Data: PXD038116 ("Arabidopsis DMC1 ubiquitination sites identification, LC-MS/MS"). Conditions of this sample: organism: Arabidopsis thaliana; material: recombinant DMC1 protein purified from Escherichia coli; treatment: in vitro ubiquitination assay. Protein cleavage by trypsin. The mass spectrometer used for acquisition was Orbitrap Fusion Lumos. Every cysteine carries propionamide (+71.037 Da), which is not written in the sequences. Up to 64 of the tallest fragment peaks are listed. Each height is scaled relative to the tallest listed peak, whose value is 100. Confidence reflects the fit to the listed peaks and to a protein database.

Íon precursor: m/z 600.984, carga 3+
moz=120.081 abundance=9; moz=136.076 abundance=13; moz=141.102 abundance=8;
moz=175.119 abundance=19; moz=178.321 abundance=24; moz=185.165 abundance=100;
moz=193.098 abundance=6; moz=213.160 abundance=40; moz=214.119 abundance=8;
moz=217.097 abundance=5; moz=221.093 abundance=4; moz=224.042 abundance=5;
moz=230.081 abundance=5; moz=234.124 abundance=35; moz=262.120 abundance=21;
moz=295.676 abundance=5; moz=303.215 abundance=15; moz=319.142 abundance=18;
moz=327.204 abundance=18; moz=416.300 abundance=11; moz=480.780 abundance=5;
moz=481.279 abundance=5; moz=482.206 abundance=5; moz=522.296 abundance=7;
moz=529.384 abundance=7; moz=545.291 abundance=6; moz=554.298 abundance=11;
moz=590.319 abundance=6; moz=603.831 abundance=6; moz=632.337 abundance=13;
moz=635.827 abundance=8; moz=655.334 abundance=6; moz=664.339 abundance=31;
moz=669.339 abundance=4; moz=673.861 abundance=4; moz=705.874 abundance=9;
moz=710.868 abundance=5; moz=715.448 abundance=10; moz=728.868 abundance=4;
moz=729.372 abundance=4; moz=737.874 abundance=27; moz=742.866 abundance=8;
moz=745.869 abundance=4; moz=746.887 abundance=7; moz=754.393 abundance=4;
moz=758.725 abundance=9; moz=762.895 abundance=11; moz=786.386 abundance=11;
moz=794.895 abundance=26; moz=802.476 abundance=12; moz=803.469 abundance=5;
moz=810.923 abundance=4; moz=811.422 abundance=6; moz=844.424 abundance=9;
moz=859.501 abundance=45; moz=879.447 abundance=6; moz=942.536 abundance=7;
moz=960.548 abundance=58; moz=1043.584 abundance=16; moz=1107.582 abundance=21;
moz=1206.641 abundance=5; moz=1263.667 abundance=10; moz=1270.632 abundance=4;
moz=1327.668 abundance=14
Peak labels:
* 175.119 = y1
* 303.215 = y2
* 416.300 = y3
* 529.384 = y4
* 715.448 = y6
* 802.476 = y7
* 859.501 = y8
* 960.548 = y9
* 480.780 = y9^2
* 1107.582 = y10
* 554.298 = y10^2
* 635.827 = y11^2
* 1327.668 = y12
* 664.339 = y12^2
* 737.874 = y13^2
* 794.895 = y14^2
* 844.424 = y15^2
* 213.160 = b2
* 327.204 = b3
* 942.536 = y9-H2O
* 1043.584 = y10-CH4SO
* 522.296 = y10-CH4SO^2
* 545.291 = y10-H2O^2
* 603.831 = y11-CH4SO^2
* 1263.667 = y12-CH4SO
* 632.337 = y12-CH4SO^2
* 655.334 = y12-H2O^2
* 705.874 = y13-CH4SO^2
* 728.868 = y13-H2O^2
* 762.895 = y14-CH4SO^2
* 786.386 = y14-NH3^2
* 185.165 = a2
* 193.098 = internal GY-CO
* 214.119 = internal VN
* 221.093 = internal GY
* 234.124 = internal NF-CO
* 262.120 = internal NF
* 319.142 = internal NFG
* 482.206 = internal NFGY
* 120.081 = imm(F)
* 136.076 = imm(Y)
* 481.279 = y9^2 M+1
* 729.372 = y13-H2O^2 M+1
Candidate: IVNFGYM[Oxidation]TGSDALIKR (99%)
Mods: oxidation on M7 | Calculated mass: 1799.9240 Da | Bond coverage: 14 of 15 | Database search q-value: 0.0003